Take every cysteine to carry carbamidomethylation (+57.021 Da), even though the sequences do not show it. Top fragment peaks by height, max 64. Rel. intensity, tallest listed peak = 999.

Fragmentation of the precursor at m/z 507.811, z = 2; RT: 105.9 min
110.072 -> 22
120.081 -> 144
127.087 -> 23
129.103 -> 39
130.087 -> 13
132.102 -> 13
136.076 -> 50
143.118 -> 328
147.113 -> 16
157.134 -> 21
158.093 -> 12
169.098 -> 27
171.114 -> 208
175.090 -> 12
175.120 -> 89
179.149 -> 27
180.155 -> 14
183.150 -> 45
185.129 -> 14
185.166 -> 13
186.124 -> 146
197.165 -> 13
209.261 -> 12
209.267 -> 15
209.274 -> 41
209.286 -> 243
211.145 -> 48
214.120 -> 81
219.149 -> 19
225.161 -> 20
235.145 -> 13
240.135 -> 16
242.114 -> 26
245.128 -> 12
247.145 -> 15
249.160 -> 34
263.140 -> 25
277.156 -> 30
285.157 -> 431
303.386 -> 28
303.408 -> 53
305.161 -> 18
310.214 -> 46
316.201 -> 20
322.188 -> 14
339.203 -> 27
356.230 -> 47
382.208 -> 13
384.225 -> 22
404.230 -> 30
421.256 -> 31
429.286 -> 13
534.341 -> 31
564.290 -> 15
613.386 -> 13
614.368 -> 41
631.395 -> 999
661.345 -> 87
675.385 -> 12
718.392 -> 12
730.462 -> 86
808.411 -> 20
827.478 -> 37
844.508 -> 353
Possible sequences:
  AVNVPIVFR	very strong
Molecular formula: C48H79N13O11; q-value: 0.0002; From protein: Pyruvate dehydrogenase E1 component subunit beta, mitochondrial (Pdhb, Q7K5K3); Position in protein: 133-141; Organism: Drosophila melanogaster; Stretches of unproven order: A1-V2
Fragment assignments:
mz,ion
120.081,imm(F)
143.118,a2
158.093,y1-NH3
171.114,b2
175.120,y1
183.150,internal PI-CO
186.124,internal VN-CO
211.145,internal PI
214.120,internal VN
219.149,internal VF-CO
247.145,internal VF
285.157,b3
305.161,y2-NH3
310.214,internal VPI
316.201,y5 2+
322.188,y2
356.230,a4
384.225,b4
404.230,y3-NH3
421.256,y3
534.341,y4
614.368,y5-NH3
631.395,y5
730.462,y6
827.478,y7-NH3
844.508,y7

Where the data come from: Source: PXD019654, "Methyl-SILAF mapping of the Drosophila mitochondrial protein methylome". The sample was prepared from Drosophila melanogaster. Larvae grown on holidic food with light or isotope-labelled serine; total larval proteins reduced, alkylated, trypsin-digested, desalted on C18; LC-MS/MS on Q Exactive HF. The proteins were cleaved with trypsin. Which fragmentation method? HCD.